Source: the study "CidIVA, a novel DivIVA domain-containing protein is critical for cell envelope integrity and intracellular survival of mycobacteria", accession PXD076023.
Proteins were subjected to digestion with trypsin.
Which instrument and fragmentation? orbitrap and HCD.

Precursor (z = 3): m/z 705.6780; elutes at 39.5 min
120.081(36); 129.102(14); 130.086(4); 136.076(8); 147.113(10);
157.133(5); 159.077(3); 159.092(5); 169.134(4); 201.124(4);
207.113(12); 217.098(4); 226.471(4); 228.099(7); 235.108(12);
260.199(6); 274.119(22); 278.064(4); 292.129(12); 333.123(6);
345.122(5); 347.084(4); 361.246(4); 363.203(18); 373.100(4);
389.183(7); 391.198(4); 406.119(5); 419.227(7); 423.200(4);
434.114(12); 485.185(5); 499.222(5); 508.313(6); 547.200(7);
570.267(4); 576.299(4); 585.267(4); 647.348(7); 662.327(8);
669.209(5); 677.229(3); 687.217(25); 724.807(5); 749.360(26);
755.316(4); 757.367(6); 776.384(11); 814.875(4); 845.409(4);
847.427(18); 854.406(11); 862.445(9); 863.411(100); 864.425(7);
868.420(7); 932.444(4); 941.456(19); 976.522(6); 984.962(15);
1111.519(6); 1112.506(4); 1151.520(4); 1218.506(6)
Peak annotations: 576.299 y5; 647.348 y6 +A; 776.384 y7 +E; 847.427 y8 +A; 932.444 y17^2+; 755.316 b6; 499.222 b8^2+ +LE; 585.267 b10^2+ +AT; 1151.520 b10-H2O; 136.076 immonium Y
Top candidate: NHYPQDLEATVAEASSQVR [strong, 90%]
Mods: none; Monoisotopic mass: 2114.0029 Da; Mass error: +4.4 ppm; Share of listed intensity explained: 11%; Cleavages seen: 8 of 18; Neutral mass: 2114.012 Da; Order taken from the database: N1-H2, Y3-D6, L7-E8, A9-T10, S15-R19